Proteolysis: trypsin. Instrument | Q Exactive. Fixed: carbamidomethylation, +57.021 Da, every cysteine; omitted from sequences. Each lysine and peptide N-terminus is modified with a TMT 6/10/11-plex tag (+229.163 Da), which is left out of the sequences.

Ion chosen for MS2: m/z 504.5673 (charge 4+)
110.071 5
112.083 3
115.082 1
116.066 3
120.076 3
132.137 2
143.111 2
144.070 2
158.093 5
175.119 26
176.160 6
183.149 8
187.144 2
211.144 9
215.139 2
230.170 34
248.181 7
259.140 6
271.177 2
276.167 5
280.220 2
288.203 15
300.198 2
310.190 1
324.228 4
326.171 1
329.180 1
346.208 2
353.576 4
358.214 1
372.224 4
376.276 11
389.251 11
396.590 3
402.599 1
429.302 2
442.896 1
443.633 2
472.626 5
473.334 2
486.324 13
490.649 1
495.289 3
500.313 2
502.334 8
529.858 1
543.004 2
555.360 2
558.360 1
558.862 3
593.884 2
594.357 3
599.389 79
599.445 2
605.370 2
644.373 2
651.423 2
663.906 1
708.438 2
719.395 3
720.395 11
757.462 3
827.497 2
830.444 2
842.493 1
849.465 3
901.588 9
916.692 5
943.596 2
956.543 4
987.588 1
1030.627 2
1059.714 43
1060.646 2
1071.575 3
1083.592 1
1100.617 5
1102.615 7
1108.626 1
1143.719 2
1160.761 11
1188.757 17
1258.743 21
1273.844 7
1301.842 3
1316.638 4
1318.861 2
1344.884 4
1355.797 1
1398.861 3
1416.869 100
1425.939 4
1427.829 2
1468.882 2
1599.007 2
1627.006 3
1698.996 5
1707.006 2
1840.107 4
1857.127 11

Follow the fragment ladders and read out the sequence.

For the precursor at m/z 504.5673 in charge state 4+, the neutral mass is 2014.240 Da.

y series, C-terminal end first, starting from the mass of water plus a proton (19.018):
y1 175.119: +156.101 = R
y2 276.167: +101.048 = T
y3 389.251: +113.084 = L/I
y4 502.334: +113.083 = L/I
y5 599.389: +97.055 = P
y7 827.497: +228.108 = tentatively D + L/I, or E + V, or M + P, order unknown
y8 956.543: +129.046 = E
y9 1071.575: +115.032 = D
Remaining mass between the last y ion and MH+: 943.67 = a gap consistent with K(+229.16) + K(+229.16), after taking off the terminal +229.16

In the b series, reading runs from the N-terminus and begins at a proton (1.007):
b ion 1059.714: +1058.707 = residues not identified by this step
b ion 1188.757: +129.043 = E
b ion 1301.842: +113.085 = L/I
b ion 1416.869: +115.027 = D
b ion 1627.006: +210.137 = tentatively L/I + P, order unknown
Last b ion to MH+ minus water: 370.23 = residues not identified by this step

Combined: [gap 943.67]DELDPLLTR. These steps give only the mass of each gap. I and L are not distinguished.

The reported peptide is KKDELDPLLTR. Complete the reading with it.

Gap 943.67 -> (tmt)-K(tmt)K(tmt) (943.679)
The whole peptide comes to 2014.240 Da, against 2014.240 measured.

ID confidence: secure, 99%
Fragment ions: 175.119 [y(1)+ +R] | 276.167 [y(2)+ +T] | 389.251 [y(3)+ +L] | 502.334 [y(4)+ +L] | 599.389 [y(5)+ +P] | 300.198 [y(5)++] | 827.497 [y(7)+ +LD] | 956.543 [y(8)+ +E] | 1071.575 [y(9)+ +D] | 1059.714 [b(3)+ +KKD] | 1188.757 [b(4)+ +E] | 1301.842 [b(5)+ +L] | 651.423 [b(5)++] | 1416.869 [b(6)+ +D] | 757.462 [b(7)++ +P] | 1627.006 [b(8)+ +L] | 543.004 [b(8)+++] | 158.093 [y(1)-NH3+] | 259.140 [y(2)-NH3+] | 372.224 [y(3)-NH3+] | 1398.861 [b(6)-H2O+] | 916.692 [a(2)+] | 1160.761 [a(4)+] | 1273.844 [a(5)+] | 1599.007 [a(8)+] | 500.313 [precursor-NH3++++] | 183.149 [int. PL-CO] | 187.144 [int. LT-CO] | 211.144 [int. PL] | 215.139 [int. LT] | 324.228 [int. PLL] | 326.171 [int. LDP] | 230.170 [tag ion]